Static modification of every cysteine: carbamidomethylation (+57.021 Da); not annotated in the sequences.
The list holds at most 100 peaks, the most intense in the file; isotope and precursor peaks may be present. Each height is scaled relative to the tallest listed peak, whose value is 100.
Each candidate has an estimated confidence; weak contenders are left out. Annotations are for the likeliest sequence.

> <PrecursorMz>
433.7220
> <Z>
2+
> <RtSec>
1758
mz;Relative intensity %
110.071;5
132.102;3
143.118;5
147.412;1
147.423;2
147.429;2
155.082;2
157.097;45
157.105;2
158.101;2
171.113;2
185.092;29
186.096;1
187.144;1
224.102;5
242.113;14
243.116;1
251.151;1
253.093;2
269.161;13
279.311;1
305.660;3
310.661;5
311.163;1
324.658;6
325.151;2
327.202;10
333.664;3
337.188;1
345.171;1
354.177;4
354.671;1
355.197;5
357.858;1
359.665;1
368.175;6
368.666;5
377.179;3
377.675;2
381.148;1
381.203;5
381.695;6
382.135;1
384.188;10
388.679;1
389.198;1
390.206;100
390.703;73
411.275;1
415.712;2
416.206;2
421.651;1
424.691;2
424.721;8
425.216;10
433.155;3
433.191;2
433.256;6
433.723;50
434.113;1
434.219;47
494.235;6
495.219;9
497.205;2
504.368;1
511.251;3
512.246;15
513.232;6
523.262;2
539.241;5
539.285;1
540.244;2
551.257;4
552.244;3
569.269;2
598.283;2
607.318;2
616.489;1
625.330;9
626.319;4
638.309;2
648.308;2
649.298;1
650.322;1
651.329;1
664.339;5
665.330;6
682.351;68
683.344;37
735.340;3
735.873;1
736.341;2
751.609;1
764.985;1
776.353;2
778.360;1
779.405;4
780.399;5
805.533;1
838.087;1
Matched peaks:
132.102: y1
269.161: y2
384.188: y3
512.246: y4
625.330: y5
682.351: y6
779.405: y7
390.206: y7^2+
185.092: b2
242.113: b3
355.197: b4
598.283: b6
735.340: b7
368.175: b7^2+
251.151: y2-H2O
494.235: y4-H2O
495.219: y4-NH3
607.318: y5-H2O
664.339: y6-H2O
665.330: y6-NH3
381.203: y7-H2O^2+
381.695: y7-NH3^2+
224.102: b3-H2O
337.188: b4-H2O
359.665: b7-NH3^2+
157.097: a2
327.202: a4
433.723: p^2+
143.118: int. GL-CO
155.082: int. PG
171.113: int. GL
253.093: int. DH
381.148: int. QDH
511.251: int. PGLQD
648.308: int. PGLQDH
110.071: Imm-H
158.101: a2 M+1
186.096: b2 M+1
243.116: b3 M+1
390.703: y7^2+ M+1
736.341: b7 M+1
Best match: SPGLQDHL
Assignment confidence: confident, 99%
Chemical formula: C37H59N11O13
Monoisotopic mass: 865.4294 Da
Precursor error: +0.1 ppm
Matched intensity: 70%
Backbone bonds with an ion: 7 of 7

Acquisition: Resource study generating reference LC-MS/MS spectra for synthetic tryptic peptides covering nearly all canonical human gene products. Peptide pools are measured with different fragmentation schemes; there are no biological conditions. Sample conditions: run type: standard. Which fragmentation method? HCD. These are synthetic peptides, not a digest.